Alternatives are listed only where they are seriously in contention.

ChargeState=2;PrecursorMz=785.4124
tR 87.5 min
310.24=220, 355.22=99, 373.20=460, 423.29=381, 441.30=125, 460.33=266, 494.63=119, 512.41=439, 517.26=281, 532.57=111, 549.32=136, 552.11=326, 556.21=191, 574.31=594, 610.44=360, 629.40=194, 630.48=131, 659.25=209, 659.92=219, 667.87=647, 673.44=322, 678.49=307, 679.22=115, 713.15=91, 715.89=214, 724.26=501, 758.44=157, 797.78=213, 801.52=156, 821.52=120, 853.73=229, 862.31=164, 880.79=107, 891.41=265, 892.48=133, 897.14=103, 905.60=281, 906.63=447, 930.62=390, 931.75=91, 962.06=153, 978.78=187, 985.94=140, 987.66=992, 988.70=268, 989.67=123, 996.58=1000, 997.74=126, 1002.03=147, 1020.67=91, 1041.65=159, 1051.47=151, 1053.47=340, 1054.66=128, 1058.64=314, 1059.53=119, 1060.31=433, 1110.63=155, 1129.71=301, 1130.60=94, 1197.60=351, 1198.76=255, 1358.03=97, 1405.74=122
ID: [Formyl]-VLSLAQEQVGGSPEK
Reliability: 85%
Lower-ranked matches: VLS[Formyl]LAQEQVGGSPEK (5%)
Calculated monoisotopic mass: 1568.8046 Da; Precursor error: +3.6 ppm; Explained intensity: 44%; Order taken from the database: V1-L4, P13-K15
Peak identities (top candidate):
310.24=220 b(3)-H2O, 355.22=99 y(3)-H2O, 373.20=460 y(3), 423.29=381 b(4)-H2O, 441.30=125 b(4), 460.33=266 y(4), 494.63=119 n/a, 512.41=439 b(5), 517.26=281 y(5), 532.57=111 n/a, 549.32=136 n/a, 552.11=326 n/a, 556.21=191 n/a, 574.31=594 y(6), 610.44=360 n/a, 629.40=194 n/a, 630.48=131 n/a, 659.25=209 n/a, 659.92=219 n/a, 667.87=647 n/a, 673.44=322 y(7), 678.49=307 n/a, 679.22=115 n/a, 713.15=91 n/a, 715.89=214 n/a, 724.26=501 n/a, 758.44=157 n/a, 797.78=213 n/a, 801.52=156 y(8), 821.52=120 n/a, 853.73=229 n/a, 862.31=164 n/a, 880.79=107 n/a, 891.41=265 n/a, 892.48=133 n/a, 897.14=103 n/a, 905.60=281 n/a, 906.63=447 n/a, 930.62=390 y(9), 931.75=91 y(9) 13C, 962.06=153 n/a, 978.78=187 n/a, 985.94=140 n/a, 987.66=992 n/a, 988.70=268 n/a, 989.67=123 n/a, 996.58=1000 b(9), 997.74=126 b(9) 13C, 1002.03=147 n/a, 1020.67=91 n/a, 1041.65=159 n/a, 1051.47=151 n/a, 1053.47=340 b(10), 1054.66=128 b(10) 13C, 1058.64=314 y(10), 1059.53=119 y(10) 13C, 1060.31=433 n/a, 1110.63=155 b(11), 1129.71=301 y(11), 1130.60=94 y(11) 13C, 1197.60=351 b(12), 1198.76=255 b(12) 13C, 1358.03=97 n/a, 1405.74=122 b(14)-H2O

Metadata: The biological source of the sample is Homo sapiens. Plasma proteomics of human participants challenged with wild-type toxigenic or toxin-negative Salmonella Typhi, compared with uninfected baseline samples. The study asks which host proteins are released in response to typhoid toxin during bacteraemia. Recorded for this sample: material: blood plasma, immunodepleted of 14 abundant proteins. The digestion used trypsin. The instrument was LTQ Orbitrap Elite, and the fragmentation method was CID. MS2 resolution: low (0.5 m/z tolerance).